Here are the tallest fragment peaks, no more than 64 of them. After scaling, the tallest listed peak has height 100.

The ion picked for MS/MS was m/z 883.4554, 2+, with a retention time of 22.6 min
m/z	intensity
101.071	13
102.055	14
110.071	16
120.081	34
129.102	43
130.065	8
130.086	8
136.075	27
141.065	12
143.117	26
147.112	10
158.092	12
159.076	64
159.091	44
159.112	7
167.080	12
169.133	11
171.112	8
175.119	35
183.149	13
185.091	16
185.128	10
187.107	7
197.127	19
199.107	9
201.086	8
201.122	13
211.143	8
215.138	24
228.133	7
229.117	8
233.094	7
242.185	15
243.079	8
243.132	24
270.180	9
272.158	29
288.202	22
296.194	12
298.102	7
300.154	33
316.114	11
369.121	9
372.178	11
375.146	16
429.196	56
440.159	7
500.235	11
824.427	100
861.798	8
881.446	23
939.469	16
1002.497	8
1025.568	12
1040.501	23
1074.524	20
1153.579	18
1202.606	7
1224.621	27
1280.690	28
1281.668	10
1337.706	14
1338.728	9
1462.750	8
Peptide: (cam)-LEEIALTDPYFIER
Probability: 85%
Modifications: carbamidomethylation on the N-terminus | Calculated monoisotopic mass: 1764.8934 Da | Mass error: +1.6 ppm | Intensity explained: 48% | Backbone bonds with an ion: 9 of 13 | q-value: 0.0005
Fragment annotation:
102.055  immonium E
120.081  immonium F
136.075  immonium Y
143.117  a1
158.092  y1-NH3
171.112  b1
175.119  y1
185.128  internal IA
197.127  internal LT-H2O
215.138  internal LT
243.132  internal EI
272.158  a2
300.154  b2
372.178  internal EEI
429.196  b3
824.427  y6
1040.501  y8
1153.579  y9
1224.621  y10
1337.706  y11
1462.750  b12

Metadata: Protease: trypsin. Instrument used: Q Exactive HF. Fragmentation used: HCD.